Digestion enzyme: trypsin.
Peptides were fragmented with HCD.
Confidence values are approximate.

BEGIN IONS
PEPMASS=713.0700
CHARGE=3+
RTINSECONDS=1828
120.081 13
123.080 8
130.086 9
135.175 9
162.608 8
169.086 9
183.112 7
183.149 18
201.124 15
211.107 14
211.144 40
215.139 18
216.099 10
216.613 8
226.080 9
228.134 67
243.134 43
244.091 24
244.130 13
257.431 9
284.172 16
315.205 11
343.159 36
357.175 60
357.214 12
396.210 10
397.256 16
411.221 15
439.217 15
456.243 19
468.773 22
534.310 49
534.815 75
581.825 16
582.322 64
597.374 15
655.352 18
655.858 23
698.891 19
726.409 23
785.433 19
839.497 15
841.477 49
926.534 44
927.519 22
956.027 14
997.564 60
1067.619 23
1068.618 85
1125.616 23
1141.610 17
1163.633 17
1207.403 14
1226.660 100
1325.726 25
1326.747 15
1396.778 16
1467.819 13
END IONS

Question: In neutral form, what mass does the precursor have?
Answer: Take the m/z, subtract 1.00728, multiply what remains by 3, and you get 2136.188 Da.

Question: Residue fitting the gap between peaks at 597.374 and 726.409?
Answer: The gap equals 129.035 and corresponds to glutamine (Q) with deamidation, which has a residue mass of 129.043.

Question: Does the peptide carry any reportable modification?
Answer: Yes, it is modified: deamidation on Q15.

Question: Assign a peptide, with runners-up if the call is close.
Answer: {"INEVLTAAVTQASLQ[Deamidated]SIIHK": "99%"}

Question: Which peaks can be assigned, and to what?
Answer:
ion	m/z
y2	284.172
y3	397.256
y5	597.374
y6	726.409
y7	839.497
y8	926.534
y9	997.564
y10	1125.616
y11	1226.660
y12	1325.726
y13	1396.778
y13^2	698.891
y14	1467.819
y16^2	841.477
b2	228.134
b3	357.175
b4	456.243
y1-NH3	130.086
b2-NH3	211.107
b4-NH3	439.217
int VT-H2O	183.112
int VT	201.124
int LT	215.139
int NE-CO	216.099
int NE-H2O	226.080
int LQ[Deamidated]	243.134
int NE	244.091
int TAA	244.130
int NEV	343.159
int LTAA	357.214

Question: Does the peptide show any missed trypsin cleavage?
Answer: No site was missed.

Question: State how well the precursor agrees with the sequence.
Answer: A theoretical m/z of 713.0670 puts the error at +4.3 ppm.

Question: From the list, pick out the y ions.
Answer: y2, y3, y5, y6, y7, y8, y9, y10, y11, y12, y13, y14 and y16.